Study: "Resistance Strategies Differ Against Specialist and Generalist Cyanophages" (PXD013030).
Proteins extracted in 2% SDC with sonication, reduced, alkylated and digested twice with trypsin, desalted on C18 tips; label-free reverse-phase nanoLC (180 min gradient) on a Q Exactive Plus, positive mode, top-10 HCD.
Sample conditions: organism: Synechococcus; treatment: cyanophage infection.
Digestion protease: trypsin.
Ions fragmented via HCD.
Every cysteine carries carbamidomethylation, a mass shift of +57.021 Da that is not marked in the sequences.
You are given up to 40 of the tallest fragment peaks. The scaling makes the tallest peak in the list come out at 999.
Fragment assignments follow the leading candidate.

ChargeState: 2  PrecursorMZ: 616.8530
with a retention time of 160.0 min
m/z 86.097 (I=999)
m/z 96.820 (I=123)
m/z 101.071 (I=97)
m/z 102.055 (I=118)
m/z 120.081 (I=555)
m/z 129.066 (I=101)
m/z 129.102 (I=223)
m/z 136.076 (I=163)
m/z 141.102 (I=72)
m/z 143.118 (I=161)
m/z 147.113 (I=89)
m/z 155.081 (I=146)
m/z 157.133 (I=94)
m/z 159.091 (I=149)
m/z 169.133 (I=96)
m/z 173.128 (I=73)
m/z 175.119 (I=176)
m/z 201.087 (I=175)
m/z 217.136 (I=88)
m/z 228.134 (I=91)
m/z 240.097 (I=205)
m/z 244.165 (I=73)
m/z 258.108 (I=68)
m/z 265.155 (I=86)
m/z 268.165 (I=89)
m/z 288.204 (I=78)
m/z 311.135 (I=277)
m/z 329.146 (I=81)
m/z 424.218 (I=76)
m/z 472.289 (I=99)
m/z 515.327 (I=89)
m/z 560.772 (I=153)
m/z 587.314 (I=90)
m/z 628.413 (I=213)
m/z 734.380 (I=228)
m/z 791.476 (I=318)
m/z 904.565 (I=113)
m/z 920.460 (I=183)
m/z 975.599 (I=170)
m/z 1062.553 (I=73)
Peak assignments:
175.119  y1 +R
288.204  y2 +L
515.327  y4 +QV
628.413  y5 +L
791.476  y6 +Y
904.565  y7 +L
975.599  y8 +A
258.108  b2 +EQ
329.146  b3 +A
240.097  b2-H2O
311.135  b3-H2O
424.218  b4-H2O
102.055  a1
228.134  internal-QV
86.097  imm(L/I)
101.071  imm(Q)
136.076  imm(Y)
Proposed peptides:
#1 EQALYLQVLR: confident
Mods: none
Theoretical neutral mass: 1231.6925 Da
Precursor mass error: -0.8 ppm
Explained intensity: 51%
Cleavages seen: 7 of 9
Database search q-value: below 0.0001
Neutral mass: 1231.691 Da
Order not fixed by the main ion series: E1-Q2, Q7-V8